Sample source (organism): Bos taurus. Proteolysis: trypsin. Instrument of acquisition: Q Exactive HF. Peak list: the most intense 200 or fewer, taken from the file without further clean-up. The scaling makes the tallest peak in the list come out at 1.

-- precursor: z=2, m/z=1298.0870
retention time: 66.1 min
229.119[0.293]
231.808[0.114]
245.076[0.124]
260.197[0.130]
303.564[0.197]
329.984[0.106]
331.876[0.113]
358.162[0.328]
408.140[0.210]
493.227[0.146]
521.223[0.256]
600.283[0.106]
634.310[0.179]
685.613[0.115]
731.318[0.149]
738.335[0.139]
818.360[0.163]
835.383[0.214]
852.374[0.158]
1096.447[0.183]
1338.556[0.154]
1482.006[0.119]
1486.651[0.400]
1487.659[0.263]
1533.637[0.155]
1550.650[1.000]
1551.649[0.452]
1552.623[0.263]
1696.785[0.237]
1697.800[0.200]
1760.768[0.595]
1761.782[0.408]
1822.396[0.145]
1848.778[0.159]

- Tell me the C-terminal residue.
  Lysine (K).

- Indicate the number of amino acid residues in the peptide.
  It contains 22 residues.

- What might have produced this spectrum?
  LDEYLNSPLPDEIDENSM(ox)EDIK (prob. 99%)

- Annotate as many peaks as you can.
  229.119 → b2
245.076 → int DE
260.197 → y2
358.162 → b3
408.140 → int DEY
493.227 → a4
521.223 → b4
634.310 → b5
731.318 → b6-NH3
738.335 → y6
818.360 → b7-NH3
835.383 → b7
852.374 → y7
1096.447 → y9
1338.556 → y11
1486.651 → y13-CH4SO
1487.659 → y13-CH4SO isotope
1533.637 → y13-NH3
1550.650 → y13
1551.649 → y13 isotope
1696.785 → y15-CH4SO
1697.800 → y15-CH4SO isotope
1760.768 → y15
1761.782 → y15 isotope

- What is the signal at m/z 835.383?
  It is b7 at m/z 835.383: the first 7 residues (LDEYLNS), charge 1+.

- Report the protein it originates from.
  Chloride intracellular channel protein 4 (CLIC4, Q9XSA7), residues 151 to 172.